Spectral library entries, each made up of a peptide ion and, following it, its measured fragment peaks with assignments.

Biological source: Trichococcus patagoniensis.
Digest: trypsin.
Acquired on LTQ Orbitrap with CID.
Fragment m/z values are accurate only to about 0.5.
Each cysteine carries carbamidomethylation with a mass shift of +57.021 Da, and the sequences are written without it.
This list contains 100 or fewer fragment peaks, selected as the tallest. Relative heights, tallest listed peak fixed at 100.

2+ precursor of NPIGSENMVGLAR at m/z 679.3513
{1211.4, 4}
{1184.1, 5}
{1183.2, 4}
{1165.8, 5}
{1147.5, 3} y11 iso1
{1146.4, 10} y11
{1112.1, 15} b11
{1096.4, 4}
{1095.1, 5}
{1078.4, 3}
{1035.8, 3}
{1034.2, 16} y10 iso1
{1033.2, 100} y10
{1016.6, 6}
{1015.3, 6} y10-18
{1002.7, 3}
{999.7, 7}
{998.6, 3}
{982.2, 6} b10-17
{977.5, 3} y9 iso1
{976.3, 26} y9
{964.7, 3}
{942.9, 4}
{942.2, 13} b9
{930.2, 3}
{926.2, 3} b9-17 iso1
{925.2, 7} b9-17
{920.5, 4}
{916.4, 3}
{915.5, 5}
{914.4, 4}
{909.5, 3}
{907.6, 4}
{889.1, 12} y8
{880.6, 6}
{879.6, 10}
{871.4, 3}
{870.4, 5}
{860.2, 5}
{842.9, 7}
{826.3, 6}
{807.6, 3}
{802.8, 4}
{792.5, 3}
{761.1, 3} y7 iso1
{760.3, 15} y7
{722.0, 3}
{693.8, 3}
{671.5, 4}
{670.6, 72} precursor-18^2+
{669.9, 7}
{666.8, 5}
{665.8, 5}
{664.7, 8}
{663.0, 8}
{662.2, 23}
{661.4, 31}
{653.4, 4}
{652.4, 3}
{651.0, 3}
{648.4, 3}
{646.7, 5}
{644.1, 6}
{635.9, 6}
{632.8, 4}
{622.4, 24} y12^2+
{618.0, 3}
{613.4, 3}
{607.9, 7}
{601.0, 4}
{599.3, 4}
{598.2, 6} b6
{590.0, 3}
{585.1, 4}
{580.0, 4} b6-18
{575.5, 3}
{574.3, 8}
{573.6, 24} y11^2+
{570.9, 4}
{564.8, 15} y11-18^2+
{557.5, 3}
{529.9, 3}
{515.2, 6} y5
{435.1, 5}
{434.3, 3}
{426.1, 4}
{416.4, 20}
{415.7, 3}
{381.8, 4}
{364.6, 5}
{359.1, 4} y3
{325.1, 30} b3
{308.1, 15}
{307.1, 21} b3-18
{291.2, 3}
{266.7, 4}
{265.9, 5}
{246.3, 4}
{240.2, 3}
{211.8, 3} b2
Estimated probability: 0.99

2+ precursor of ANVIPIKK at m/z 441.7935
{822.3, 5}
{794.4, 2} y7-17
{766.4, 2}
{754.2, 3}
{752.3, 10}
{736.1, 2}
{709.3, 3}
{698.5, 3}
{697.2, 82} y6
{656.3, 7}
{653.2, 7}
{652.5, 2}
{636.0, 2}
{609.4, 2} b6 iso1
{608.3, 6} b6
{599.2, 6} y5 iso1
{598.3, 98} y5
{597.6, 8}
{592.0, 2}
{591.1, 2}
{580.2, 4}
{570.9, 2}
{565.8, 1}
{554.6, 2}
{553.4, 25}
{552.1, 2}
{542.0, 2}
{540.8, 4}
{517.8, 2}
{517.1, 5}
{516.4, 6}
{515.1, 11}
{504.9, 2}
{494.9, 2}
{491.0, 2}
{490.3, 7}
{486.3, 5} y4 iso1
{485.1, 100} y4
{467.2, 7}
{457.3, 2}
{435.7, 2}
{435.1, 6}
{433.2, 34}
{432.2, 9}
{430.6, 2}
{429.5, 5}
{428.2, 3}
{424.2, 16}
{423.1, 6}
{421.3, 2}
{419.3, 11}
{414.3, 2}
{413.2, 2}
{412.3, 2}
{411.6, 9}
{406.9, 3}
{406.2, 18} y7^2+
{402.7, 2}
{397.9, 34}
{397.2, 5}
{394.9, 2}
{392.6, 3}
{390.0, 2}
{381.9, 2}
{381.0, 5} b4-17
{380.0, 2} b4-18
{376.8, 6}
{374.6, 2}
{370.2, 7}
{369.6, 6}
{367.4, 2}
{362.4, 2}
{355.1, 2}
{353.3, 6}
{352.5, 4}
{349.2, 6}
{339.1, 8}
{327.1, 3}
{326.4, 2}
{285.0, 43} b3
{284.3, 13}
{275.1, 4} y2
{267.1, 2}
{256.9, 4}
{256.2, 3}
{255.5, 2}
{239.8, 2}
{232.1, 7}
{215.9, 2}
{214.0, 2}
{213.0, 1}
{210.8, 2}
{185.9, 33} b2
{185.1, 5}
{169.1, 10}
{152.1, 2}
{147.2, 3}
{141.1, 4}
{130.1, 2}
{129.2, 3}
Estimated probability: 0.99

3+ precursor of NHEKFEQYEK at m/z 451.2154
{972.5, 1}
{936.5, 2}
{843.2, 4} y6
{807.3, 1}
{750.2, 2}
{730.3, 4}
{697.1, 2} y5 iso1
{696.2, 4} y5
{666.5, 2}
{659.3, 2}
{620.4, 1}
{619.7, 6}
{612.4, 9}
{611.2, 1}
{606.1, 1}
{603.9, 16}
{603.1, 8} b9^2+
{595.4, 2}
{594.7, 10} b9-17^2+ or b9-18^2+
{594.0, 2}
{589.2, 2}
{586.6, 2}
{585.8, 7}
{581.8, 1}
{580.9, 1}
{577.4, 1}
{568.9, 1}
{568.2, 2} y4 iso1
{567.1, 6} y4
{550.8, 24} y8^2+
{549.0, 1}
{547.5, 2}
{542.4, 5}
{541.7, 12} y8-18^2+
{538.7, 6} b8^2+
{535.0, 2}
{530.0, 5}
{522.0, 2}
{521.0, 4}
{517.3, 1}
{516.2, 1}
{513.0, 3}
{509.2, 2}
{508.3, 1}
{506.1, 2}
{504.1, 3}
{499.0, 1}
{492.9, 1}
{492.0, 2}
{486.4, 2} y7^2+
{469.5, 1}
{464.7, 1}
{456.9, 2}
{445.7, 5}
{445.0, 1}
{442.3, 9}
{441.5, 9}
{439.9, 100}
{439.2, 9} y3
{434.4, 2}
{433.7, 16}
{432.7, 4}
{431.3, 5}
{430.3, 3}
{428.6, 11}
{427.9, 1}
{426.4, 3}
{425.3, 4}
{424.2, 5}
{422.9, 1}
{422.1, 4}
{418.9, 1}
{416.5, 5}
{413.3, 24} y9^3+ or y6-18^2+
{411.7, 2}
{397.6, 1}
{395.2, 1}
{393.2, 6} b6^2+
{384.2, 2}
{382.3, 1}
{381.2, 2} b3
{376.0, 1}
{365.5, 1}
{361.8, 1}
{340.7, 1}
{319.7, 2}
{311.7, 1}
{306.2, 1}
{276.4, 2}
{255.2, 1}
{253.0, 1}
{252.0, 11} b2
{240.3, 1}
{235.0, 8} b2-17
{217.1, 2}
{190.0, 1}
{147.1, 2} y1
{136.0, 1}
{130.2, 2}
Estimated probability: 0.99